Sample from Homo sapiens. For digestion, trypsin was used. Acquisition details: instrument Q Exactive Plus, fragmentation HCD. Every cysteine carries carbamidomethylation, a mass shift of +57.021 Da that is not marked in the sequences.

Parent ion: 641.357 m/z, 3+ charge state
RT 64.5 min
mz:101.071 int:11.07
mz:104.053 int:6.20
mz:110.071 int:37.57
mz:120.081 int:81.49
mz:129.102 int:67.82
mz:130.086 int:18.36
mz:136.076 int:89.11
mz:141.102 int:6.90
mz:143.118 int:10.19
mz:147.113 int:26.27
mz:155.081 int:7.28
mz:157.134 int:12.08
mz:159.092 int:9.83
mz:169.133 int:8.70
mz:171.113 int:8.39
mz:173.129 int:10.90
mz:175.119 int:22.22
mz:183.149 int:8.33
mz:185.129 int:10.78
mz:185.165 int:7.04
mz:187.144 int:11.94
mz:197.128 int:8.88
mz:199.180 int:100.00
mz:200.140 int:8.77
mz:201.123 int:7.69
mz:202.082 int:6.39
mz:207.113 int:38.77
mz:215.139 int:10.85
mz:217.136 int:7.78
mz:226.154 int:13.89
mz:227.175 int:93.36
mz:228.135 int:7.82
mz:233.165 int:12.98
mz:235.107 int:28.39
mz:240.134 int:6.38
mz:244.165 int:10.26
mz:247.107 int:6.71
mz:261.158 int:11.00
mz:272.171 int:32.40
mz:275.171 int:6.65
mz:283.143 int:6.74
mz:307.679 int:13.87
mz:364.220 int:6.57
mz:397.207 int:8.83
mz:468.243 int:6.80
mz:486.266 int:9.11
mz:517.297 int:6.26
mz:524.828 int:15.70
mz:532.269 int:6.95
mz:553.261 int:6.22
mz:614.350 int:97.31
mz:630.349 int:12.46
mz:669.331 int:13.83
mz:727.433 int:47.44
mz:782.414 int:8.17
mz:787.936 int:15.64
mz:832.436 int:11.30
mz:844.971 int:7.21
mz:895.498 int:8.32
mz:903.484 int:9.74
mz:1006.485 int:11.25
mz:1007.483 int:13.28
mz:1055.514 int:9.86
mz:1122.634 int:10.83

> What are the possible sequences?
YAITTLHNLLLHQEGAK [0.99]

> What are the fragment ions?
136.076 immonium Y | 129.102 y1-H2O | 207.113 a2 | 110.071 immonium H | 235.107 b2 | 147.113 y1 | 130.086 y1-NH3 | 787.936 y14++ | 669.331 y6 | 630.349 y11++ | 101.071 immonium Q | 1122.634 y10 | 200.140 y2-H2O | 895.498 y8 | 782.414 y7 | 201.123 y2-NH3 | 532.269 y5 | 275.171 y3

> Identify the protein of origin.
Catenin beta-1 (CTNNB1, P35222), residues 254 to 270.

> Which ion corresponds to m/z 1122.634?
The ion at m/z 1122.634 is y10, corresponding to the last 10 residues (NLLLHQEGAK), charge 1+.